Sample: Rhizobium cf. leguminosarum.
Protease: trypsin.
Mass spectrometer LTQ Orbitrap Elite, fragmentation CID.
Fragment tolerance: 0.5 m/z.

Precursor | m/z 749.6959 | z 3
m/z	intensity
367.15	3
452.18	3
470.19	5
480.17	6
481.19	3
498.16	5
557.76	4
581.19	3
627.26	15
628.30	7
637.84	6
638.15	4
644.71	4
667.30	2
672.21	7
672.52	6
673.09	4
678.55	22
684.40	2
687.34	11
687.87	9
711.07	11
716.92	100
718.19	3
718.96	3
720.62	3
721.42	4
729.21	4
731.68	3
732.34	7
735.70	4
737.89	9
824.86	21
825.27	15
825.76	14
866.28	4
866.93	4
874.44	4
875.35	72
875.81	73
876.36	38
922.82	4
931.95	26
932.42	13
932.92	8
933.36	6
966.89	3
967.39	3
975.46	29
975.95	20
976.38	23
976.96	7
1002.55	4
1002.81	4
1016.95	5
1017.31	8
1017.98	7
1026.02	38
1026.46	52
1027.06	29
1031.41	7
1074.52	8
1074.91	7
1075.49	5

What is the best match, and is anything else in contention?
  VPTSITC[Carbamidomethyl]DVC[Carbamidomethyl]SGSGAKPGTQPK (prob. 99%)

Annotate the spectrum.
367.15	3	b4-H2O
452.18	3	?
470.19	5	?
480.17	6	?
481.19	3	?
498.16	5	b5
557.76	4	y12++
581.19	3	?
627.26	15	y6
628.30	7	y6 iso1
637.84	6	y13++
638.15	4	?
644.71	4	?
667.30	2	?
672.21	7	?
672.52	6	?
673.09	4	?
678.55	22	y14-H2O++ or y20-H2O+++
684.40	2	?
687.34	11	y14++
687.87	9	?
711.07	11	?
716.92	100	y21+++
718.19	3	?
718.96	3	?
720.62	3	?
721.42	4	?
729.21	4	?
731.68	3	?
732.34	7	?
735.70	4	?
737.89	9	b15-H2O++
824.86	21	y16++
825.27	15	?
825.76	14	?
866.28	4	?
866.93	4	?
874.44	4	b8
875.35	72	?
875.81	73	y17++
876.36	38	?
922.82	4	?
931.95	26	y18++
932.42	13	?
932.92	8	?
933.36	6	?
966.89	3	?
967.39	3	?
975.46	29	y19++
975.95	20	?
976.38	23	?
976.96	7	?
1002.55	4	b20++
1002.81	4	?
1016.95	5	?
1017.31	8	?
1017.98	7	?
1026.02	38	?
1026.46	52	y20++
1027.06	29	?
1031.41	7	?
1074.52	8	y21++
1074.91	7	?
1075.49	5	?